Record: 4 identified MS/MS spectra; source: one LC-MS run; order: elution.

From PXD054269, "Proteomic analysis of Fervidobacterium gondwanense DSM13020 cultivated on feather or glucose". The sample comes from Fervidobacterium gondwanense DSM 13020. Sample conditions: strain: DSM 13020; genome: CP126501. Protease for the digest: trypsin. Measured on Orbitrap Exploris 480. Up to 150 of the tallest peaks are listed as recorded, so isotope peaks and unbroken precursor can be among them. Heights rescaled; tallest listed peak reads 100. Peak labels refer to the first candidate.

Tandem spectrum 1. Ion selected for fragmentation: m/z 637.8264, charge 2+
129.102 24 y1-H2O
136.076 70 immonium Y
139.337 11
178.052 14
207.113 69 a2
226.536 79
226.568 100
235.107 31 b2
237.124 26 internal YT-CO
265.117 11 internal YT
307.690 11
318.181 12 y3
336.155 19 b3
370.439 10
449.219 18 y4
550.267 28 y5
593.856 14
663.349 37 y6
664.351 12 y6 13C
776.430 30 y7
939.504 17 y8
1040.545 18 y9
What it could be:
* AYTYILTMGNK | firm, 99%

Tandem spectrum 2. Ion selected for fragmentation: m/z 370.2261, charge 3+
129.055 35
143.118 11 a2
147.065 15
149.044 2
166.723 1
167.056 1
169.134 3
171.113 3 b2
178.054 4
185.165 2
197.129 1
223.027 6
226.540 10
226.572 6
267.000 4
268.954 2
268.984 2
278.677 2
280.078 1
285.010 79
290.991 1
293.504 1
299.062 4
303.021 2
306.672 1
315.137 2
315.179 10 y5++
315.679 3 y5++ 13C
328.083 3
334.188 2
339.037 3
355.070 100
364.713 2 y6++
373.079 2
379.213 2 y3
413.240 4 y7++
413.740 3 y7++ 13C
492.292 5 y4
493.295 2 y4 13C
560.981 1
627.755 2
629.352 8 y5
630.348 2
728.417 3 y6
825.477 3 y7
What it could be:
* AVIPVHLFGR | good, 90%

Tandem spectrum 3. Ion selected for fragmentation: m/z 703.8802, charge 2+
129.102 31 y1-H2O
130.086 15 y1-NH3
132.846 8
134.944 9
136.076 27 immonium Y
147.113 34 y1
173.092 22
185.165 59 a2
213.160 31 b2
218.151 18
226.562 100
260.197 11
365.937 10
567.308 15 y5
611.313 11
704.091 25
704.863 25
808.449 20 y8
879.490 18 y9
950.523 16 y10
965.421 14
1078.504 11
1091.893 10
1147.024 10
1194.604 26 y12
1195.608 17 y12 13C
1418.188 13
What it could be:
* VIEDAAGALGSLYK | good, 90%

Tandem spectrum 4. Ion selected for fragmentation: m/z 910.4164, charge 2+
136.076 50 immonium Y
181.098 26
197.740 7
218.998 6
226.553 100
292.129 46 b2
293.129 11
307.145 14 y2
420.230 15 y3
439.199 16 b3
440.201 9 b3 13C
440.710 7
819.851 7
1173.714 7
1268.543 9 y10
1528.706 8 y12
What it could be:
* YQFLDM[Oxidation]ETEQVLC[Carbamidomethyl]K | good, 90%